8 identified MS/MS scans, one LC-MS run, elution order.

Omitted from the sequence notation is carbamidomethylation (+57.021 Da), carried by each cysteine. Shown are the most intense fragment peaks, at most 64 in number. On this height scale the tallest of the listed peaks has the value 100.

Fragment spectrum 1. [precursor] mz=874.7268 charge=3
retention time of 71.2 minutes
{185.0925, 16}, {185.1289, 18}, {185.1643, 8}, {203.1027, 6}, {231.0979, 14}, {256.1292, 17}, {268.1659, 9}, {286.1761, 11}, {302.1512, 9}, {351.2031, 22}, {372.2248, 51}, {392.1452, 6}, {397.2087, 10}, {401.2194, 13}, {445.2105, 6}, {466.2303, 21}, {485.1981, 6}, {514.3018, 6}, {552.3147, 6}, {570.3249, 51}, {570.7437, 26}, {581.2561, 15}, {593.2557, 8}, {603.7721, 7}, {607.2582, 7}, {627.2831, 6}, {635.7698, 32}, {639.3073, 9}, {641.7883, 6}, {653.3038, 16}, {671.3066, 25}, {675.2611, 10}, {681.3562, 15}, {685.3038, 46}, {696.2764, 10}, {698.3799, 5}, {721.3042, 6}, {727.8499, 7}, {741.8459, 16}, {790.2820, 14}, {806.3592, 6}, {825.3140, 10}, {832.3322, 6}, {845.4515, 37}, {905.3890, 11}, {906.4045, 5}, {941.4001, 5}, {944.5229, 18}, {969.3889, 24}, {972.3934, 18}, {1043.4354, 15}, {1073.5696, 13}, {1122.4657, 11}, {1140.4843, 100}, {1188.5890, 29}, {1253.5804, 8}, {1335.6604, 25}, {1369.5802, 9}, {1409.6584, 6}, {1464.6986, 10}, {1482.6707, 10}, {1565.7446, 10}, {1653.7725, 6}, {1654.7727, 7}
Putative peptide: SPAYM[+15.9949]EHHPFGVIPAFEDDDGFK
Est. probability: 99%
Other contenders: n/a
From protein: glutathione transferase (MXAN_1427, Q1DCD9)
Annotation: 185.09 -> b2, 256.13 -> b3, 302.15 -> PFG internal, 351.20 -> y3, 392.15 -> FED internal, 401.22 -> PFGV internal, 445.21 -> PAFE internal, 466.23 -> y4, 485.20 -> b8++, 514.30 -> PFGVI internal, 570.74 -> y10++, 581.26 -> y5, 607.26 -> b10++, 627.28 -> y11++, 635.77 -> b11++, 675.26 -> PAFEDD internal, 685.30 -> b12++, 696.28 -> y6, 741.85 -> b13++, 832.33 -> b7, 905.39 -> b8-CH4SO, 941.40 -> a8, 969.39 -> b8, 972.39 -> y8, 1043.44 -> y9, 1122.47 -> y10-H2O, 1140.48 -> y10, 1409.66 -> y13, 1482.67 -> b13, 1653.77 -> y15, 1654.77 -> y15 iso1

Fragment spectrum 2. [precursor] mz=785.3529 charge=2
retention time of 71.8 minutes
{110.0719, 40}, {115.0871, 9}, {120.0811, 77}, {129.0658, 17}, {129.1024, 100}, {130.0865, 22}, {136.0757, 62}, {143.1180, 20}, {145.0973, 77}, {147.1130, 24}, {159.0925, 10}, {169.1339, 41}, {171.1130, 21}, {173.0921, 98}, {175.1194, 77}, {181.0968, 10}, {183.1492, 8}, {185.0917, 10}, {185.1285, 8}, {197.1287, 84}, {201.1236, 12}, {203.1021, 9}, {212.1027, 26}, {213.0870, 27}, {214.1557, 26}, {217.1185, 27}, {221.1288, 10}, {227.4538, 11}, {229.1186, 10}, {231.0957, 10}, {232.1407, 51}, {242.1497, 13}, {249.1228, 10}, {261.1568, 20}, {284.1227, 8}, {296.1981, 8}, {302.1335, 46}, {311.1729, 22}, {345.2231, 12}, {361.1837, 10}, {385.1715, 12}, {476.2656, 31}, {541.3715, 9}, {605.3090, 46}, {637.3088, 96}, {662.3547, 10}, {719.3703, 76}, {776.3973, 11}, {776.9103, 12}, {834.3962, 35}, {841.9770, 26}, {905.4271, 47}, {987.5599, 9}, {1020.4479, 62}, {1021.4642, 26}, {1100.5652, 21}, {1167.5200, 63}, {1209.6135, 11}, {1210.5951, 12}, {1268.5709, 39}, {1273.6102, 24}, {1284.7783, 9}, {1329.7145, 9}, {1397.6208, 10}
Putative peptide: TAETFDADGWMIGR
Est. probability: 99%
Other contenders: n/a
From protein: RibD domain protein (MXAN_4511, Q1D3U3)
Annotation: 120.08 -> Imm-F, 143.12 -> IG-CO internal, 145.10 -> a2, 159.09 -> Imm-W, 171.11 -> IG internal, 173.09 -> b2, 175.12 -> y1, 203.10 -> ET-CO internal, 213.09 -> ET-H2O internal, 221.13 -> TF-CO internal, 231.10 -> ET internal, 232.14 -> y2, 249.12 -> TF internal, 284.12 -> b3-H2O, 302.13 -> b3, 345.22 -> y3, 385.17 -> b4-H2O, 476.27 -> y4, 662.35 -> y5, 719.37 -> y6, 834.40 -> y7, 905.43 -> y8, 1020.45 -> y9, 1167.52 -> y10, 1268.57 -> y11, 1397.62 -> y12

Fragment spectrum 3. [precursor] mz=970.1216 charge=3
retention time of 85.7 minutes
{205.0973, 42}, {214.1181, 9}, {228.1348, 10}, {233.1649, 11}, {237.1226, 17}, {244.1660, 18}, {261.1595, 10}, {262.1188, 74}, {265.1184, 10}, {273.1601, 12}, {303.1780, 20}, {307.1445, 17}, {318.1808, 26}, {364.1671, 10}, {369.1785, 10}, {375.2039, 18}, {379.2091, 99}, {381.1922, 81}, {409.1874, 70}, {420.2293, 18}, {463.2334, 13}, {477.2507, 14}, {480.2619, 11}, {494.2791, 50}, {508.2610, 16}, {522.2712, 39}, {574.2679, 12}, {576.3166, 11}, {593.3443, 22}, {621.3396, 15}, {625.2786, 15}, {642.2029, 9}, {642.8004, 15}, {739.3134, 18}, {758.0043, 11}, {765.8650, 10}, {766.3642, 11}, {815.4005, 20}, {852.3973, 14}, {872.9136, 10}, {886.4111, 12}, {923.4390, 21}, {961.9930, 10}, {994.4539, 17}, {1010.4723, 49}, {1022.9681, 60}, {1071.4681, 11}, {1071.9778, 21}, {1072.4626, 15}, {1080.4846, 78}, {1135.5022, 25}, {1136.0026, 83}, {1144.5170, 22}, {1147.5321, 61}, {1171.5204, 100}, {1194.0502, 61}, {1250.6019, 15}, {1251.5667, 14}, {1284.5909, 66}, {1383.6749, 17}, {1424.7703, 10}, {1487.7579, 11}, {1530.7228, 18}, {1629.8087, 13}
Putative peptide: GFGFIVQDGGGEDVFVHHSAINMDGFR
Est. probability: 99%
Other contenders: n/a
From protein: Cold-shock protein CspC (cspC, Q1DEI3)
Annotation: 205.10 -> b2, 228.13 -> VQ internal, 233.16 -> FI-CO internal, 261.16 -> FI internal, 262.12 -> b3, 318.18 -> GFI internal, 379.21 -> y3, 381.19 -> a4, 409.19 -> b4, 494.28 -> a5, 522.27 -> b5, 574.27 -> y10++, 593.34 -> a6, 621.34 -> b6, 625.28 -> y5, 642.80 -> y11++, 739.31 -> y6, 765.87 -> y13++, 766.36 -> y13++ iso1, 815.40 -> y14++, 852.40 -> y7, 872.91 -> y15++, 923.44 -> y8, 994.45 -> y18++, 1010.47 -> y9, 1022.97 -> y19++, 1071.47 -> y20-H2O++, 1071.98 -> y20-NH3++, 1080.48 -> y20++, 1135.50 -> y21-H2O++, 1136.00 -> y21-NH3++, 1144.52 -> y21++, 1147.53 -> y10, 1194.05 -> y22++, 1250.60 -> y23++, 1284.59 -> y11, 1383.67 -> y12, 1530.72 -> y13, 1629.81 -> y14

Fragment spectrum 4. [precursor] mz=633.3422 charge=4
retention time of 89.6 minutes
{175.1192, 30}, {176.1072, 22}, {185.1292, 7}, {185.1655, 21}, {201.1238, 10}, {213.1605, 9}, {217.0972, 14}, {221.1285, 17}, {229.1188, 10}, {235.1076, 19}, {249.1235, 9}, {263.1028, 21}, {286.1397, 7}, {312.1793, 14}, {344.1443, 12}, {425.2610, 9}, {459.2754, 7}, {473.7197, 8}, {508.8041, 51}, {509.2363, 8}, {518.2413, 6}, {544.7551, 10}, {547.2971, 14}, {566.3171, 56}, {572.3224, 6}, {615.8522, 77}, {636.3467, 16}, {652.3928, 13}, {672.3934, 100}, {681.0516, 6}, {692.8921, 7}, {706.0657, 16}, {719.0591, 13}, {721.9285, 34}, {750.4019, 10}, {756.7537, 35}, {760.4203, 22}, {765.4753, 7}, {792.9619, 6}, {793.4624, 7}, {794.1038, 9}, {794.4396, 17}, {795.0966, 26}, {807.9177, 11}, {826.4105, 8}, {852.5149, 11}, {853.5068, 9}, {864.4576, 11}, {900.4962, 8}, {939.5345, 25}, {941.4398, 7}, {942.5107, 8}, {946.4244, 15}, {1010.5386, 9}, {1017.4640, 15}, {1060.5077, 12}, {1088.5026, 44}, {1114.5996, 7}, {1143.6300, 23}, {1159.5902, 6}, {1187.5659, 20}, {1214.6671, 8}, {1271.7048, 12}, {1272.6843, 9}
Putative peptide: FDIDRPSDAAVLVDVTLRPAGFR
Est. probability: 99%
Other contenders: n/a
From protein: Uncharacterized protein (MXAN_3902, Q1D5J1)
Annotation: 175.12 -> y1, 185.17 -> VL-CO internal, 201.12 -> VT internal, 213.16 -> VL internal, 229.12 -> DI internal, 235.11 -> a2, 263.10 -> b2, 344.14 -> DID internal, 473.72 -> b8++, 508.80 -> y9++, 509.24 -> b9++, 544.76 -> b10++, 547.30 -> y5, 566.32 -> y10++, 615.85 -> y11++, 672.39 -> y12++, 719.06 -> y20+++, 721.93 -> y13++, 756.75 -> y21+++, 792.96 -> y15++, 793.46 -> y15++ iso1, 795.10 -> y22+++, 946.42 -> b8, 1017.46 -> b9, 1060.51 -> a10, 1088.50 -> b10, 1114.60 -> y10-NH3, 1187.57 -> b11

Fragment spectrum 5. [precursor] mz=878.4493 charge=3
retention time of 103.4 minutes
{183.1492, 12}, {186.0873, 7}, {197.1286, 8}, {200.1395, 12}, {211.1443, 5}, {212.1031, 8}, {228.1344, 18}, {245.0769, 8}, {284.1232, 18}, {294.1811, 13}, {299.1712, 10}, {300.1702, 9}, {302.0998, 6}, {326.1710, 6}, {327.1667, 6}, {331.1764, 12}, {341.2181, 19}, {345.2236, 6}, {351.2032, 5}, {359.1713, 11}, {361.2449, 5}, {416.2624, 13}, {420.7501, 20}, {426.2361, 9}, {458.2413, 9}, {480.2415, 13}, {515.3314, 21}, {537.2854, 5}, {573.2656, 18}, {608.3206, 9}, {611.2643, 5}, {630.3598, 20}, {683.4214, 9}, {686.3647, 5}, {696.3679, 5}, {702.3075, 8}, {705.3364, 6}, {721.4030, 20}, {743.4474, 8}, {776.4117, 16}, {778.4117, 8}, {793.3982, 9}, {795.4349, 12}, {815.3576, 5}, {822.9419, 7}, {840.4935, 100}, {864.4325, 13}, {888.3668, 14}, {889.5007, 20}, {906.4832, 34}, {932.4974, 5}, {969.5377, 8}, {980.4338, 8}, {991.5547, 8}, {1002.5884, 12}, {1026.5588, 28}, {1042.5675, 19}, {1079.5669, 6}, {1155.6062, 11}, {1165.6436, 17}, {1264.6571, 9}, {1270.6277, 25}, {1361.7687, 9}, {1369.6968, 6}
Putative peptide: ANPPVGWALPGGFVDEGEPLDVAAVR
Est. probability: 99%
Other contenders: n/a
From protein: Hydrolase, NUDIX family (MXAN_2568, Q1D986)
Annotation: 183.15 -> LP-CO internal, 186.09 -> b2, 197.13 -> PV internal, 211.14 -> LP internal, 212.10 -> NP internal, 245.08 -> DE internal, 284.12 -> GEP internal, 294.18 -> PPV internal, 302.10 -> DEG internal, 326.17 -> PLD internal, 341.22 -> VAAV internal, 345.22 -> y3, 351.20 -> PPVG internal, 359.17 -> PGGF internal, 416.26 -> y4, 420.75 -> y8++, 458.24 -> PGGFV internal, 515.33 -> y5, 537.29 -> PPVGW internal, 573.27 -> PGGFVD internal, 608.32 -> PPVGWA internal, 630.36 -> y6, 705.34 -> b7-NH3, 743.45 -> y7, 793.40 -> b8, 840.49 -> y8, 864.43 -> y17++, 906.48 -> b9, 969.54 -> y9, 1026.56 -> y10, 1155.61 -> y11, 1264.66 -> b13, 1270.63 -> y12, 1369.70 -> y13
Further peaks fit a co-eluting peptide: LNAAPTQVPVPADPVYLLDQTATIK [z=3] - 228.13 -> b2, 299.17 -> b3, 361.24 -> y3, 696.37 -> b7, 776.41 -> y7, 795.43 -> b8, 889.50 -> y8, 991.55 -> b10, 1002.59 -> y9, 1165.64 -> y10, 1361.77 -> y12

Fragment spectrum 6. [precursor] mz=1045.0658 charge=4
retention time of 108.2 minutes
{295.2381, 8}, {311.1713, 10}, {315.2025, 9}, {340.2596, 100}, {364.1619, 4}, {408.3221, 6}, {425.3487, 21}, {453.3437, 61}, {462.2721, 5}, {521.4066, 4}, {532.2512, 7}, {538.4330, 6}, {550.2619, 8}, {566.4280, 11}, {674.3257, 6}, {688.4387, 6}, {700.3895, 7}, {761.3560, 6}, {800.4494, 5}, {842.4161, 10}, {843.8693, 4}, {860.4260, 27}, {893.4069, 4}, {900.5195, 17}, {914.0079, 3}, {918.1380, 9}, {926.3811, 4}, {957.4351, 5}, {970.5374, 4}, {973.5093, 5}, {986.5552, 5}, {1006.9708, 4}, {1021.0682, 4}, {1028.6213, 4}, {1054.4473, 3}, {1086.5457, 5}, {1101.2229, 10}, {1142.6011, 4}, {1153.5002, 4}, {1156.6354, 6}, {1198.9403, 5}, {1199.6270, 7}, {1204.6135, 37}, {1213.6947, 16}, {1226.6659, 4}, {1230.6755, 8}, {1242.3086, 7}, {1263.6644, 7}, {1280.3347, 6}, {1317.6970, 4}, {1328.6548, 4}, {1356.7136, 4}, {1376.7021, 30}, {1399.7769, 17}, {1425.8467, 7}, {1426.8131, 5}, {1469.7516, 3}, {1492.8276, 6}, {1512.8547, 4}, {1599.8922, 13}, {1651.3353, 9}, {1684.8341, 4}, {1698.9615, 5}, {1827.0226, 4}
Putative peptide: ILLLIPNVPHESVPEGGGAEDNVQVSIWGQKPDLLFAPK
Est. probability: 99%
Other contenders: n/a
From protein: Serine--tRNA ligase (serS, Q1DAZ4)
Annotation: 311.17 -> PNV internal, 315.20 -> y3, 340.26 -> b3, 364.16 -> PHE internal, 425.35 -> a4, 453.34 -> b4, 462.27 -> y4, 538.43 -> a5, 550.26 -> PHESV internal, 566.43 -> b5, 674.33 -> PNVPHE internal, 688.44 -> y6, 700.39 -> y12++, 800.45 -> y14++, 900.52 -> y8, 914.01 -> y16++, 918.14 -> y26+++, 1028.62 -> y9, 1101.22 -> y31+++, 1142.60 -> y20++, 1204.61 -> y34+++, 1213.69 -> y11, 1242.31 -> y35+++, 1263.66 -> y24++, 1317.70 -> y37+++, 1376.70 -> y26++, 1399.78 -> y12, 1425.85 -> b13, 1469.75 -> y28++, 1512.85 -> y13, 1599.89 -> y14, 1651.34 -> y31++, 1698.96 -> y15, 1827.02 -> y16

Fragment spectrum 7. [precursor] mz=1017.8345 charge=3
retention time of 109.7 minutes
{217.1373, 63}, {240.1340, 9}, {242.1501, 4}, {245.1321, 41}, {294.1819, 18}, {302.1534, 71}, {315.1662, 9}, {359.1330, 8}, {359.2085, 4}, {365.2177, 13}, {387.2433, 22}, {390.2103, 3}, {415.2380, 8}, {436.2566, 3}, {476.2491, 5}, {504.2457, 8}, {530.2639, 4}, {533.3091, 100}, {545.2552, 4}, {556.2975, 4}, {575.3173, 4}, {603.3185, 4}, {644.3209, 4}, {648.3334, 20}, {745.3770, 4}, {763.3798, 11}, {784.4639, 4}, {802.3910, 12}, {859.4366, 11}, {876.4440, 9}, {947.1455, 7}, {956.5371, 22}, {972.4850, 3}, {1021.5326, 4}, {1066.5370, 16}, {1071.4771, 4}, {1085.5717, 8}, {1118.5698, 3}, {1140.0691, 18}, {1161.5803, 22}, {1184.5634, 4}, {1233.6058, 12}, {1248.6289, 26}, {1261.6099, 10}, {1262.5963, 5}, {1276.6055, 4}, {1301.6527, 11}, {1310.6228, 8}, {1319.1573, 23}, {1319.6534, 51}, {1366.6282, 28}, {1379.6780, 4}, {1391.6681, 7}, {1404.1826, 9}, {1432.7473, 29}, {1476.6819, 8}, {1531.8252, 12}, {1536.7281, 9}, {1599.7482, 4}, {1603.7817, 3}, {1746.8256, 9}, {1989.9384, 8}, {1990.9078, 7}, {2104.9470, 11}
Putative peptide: MLGLDGWFSTNILGNRDGEVLDDPAAFK
Est. probability: 99%
Other contenders: n/a
From protein: Myo-inositol-1-phosphate synthase (MXAN_0452, Q1DF51)
Annotation: 217.14 -> a2, 240.13 -> PAA internal, 245.13 -> b2, 294.18 -> y2, 302.15 -> b3, 359.13 -> DGW internal, 365.22 -> y3, 387.24 -> a4, 415.24 -> b4, 436.26 -> y4, 530.26 -> b5, 533.31 -> y5, 648.33 -> y6, 802.39 -> y15++, 876.44 -> y8, 1066.54 -> y20++, 1140.07 -> y21++, 1161.58 -> y11, 1261.61 -> y23++, 1276.61 -> y12, 1310.62 -> y24-NH3++, 1404.18 -> y26++, 1603.78 -> y15
Further peaks fit a co-eluting peptide: EVAGFVLAYEPVWAIGTGR [z=2] - 390.21 -> y4, 504.25 -> b5, 603.32 -> b6, 956.54 -> y9, 1085.57 -> y10, 1531.83 -> y14

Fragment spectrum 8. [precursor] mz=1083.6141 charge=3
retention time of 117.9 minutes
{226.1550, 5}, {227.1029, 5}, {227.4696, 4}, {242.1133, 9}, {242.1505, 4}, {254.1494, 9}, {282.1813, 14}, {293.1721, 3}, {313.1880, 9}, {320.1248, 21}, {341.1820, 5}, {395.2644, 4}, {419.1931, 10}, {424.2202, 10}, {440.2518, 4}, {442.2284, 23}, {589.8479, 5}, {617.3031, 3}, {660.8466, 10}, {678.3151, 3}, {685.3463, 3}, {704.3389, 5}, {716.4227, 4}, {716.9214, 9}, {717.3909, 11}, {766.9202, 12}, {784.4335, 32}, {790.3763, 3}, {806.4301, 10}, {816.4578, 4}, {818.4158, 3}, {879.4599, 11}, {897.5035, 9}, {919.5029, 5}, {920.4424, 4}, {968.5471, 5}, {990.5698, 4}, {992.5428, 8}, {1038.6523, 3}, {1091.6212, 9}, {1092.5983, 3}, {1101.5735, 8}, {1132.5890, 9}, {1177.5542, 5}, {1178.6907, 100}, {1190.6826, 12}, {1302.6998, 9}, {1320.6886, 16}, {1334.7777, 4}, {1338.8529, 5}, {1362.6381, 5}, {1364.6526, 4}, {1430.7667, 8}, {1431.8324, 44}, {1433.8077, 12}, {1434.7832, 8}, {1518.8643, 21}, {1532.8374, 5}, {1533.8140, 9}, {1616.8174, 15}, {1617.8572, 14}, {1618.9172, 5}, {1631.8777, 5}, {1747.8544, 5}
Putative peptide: VSGPTPPGLLASQDLVVVSPGVPLALPEIQAAR
Est. probability: 90%
Other contenders: n/a
From protein: UDP-N-acetylmuramoylalanine--D-glutamate ligase (murD, Q1D0S8)
Annotation: 227.10 -> PE internal, 242.11 -> SGP internal, 242.15 -> IQ internal, 254.15 -> PGV internal, 282.18 -> PLA internal, 313.19 -> a4, 341.18 -> b4, 395.26 -> PLAL internal, 424.22 -> b5-H2O, 440.25 -> y8-H2O++, 442.23 -> b5, 589.85 -> y11++, 716.42 -> y14++, 784.43 -> y7, 806.43 -> b9, 897.50 -> y8, 968.55 -> y9, 990.57 -> b11, 1178.69 -> y11, 1320.69 -> b14, 1334.78 -> y13, 1431.83 -> y14, 1518.86 -> y15, 1532.84 -> b16, 1631.88 -> b17

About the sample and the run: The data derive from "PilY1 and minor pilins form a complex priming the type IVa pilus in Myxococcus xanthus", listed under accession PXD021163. Species of origin: Myxococcus xanthus DK 1622. Experimental condition: strain: DK1622 derivative. Digested with trypsin. Data acquired on Q Exactive.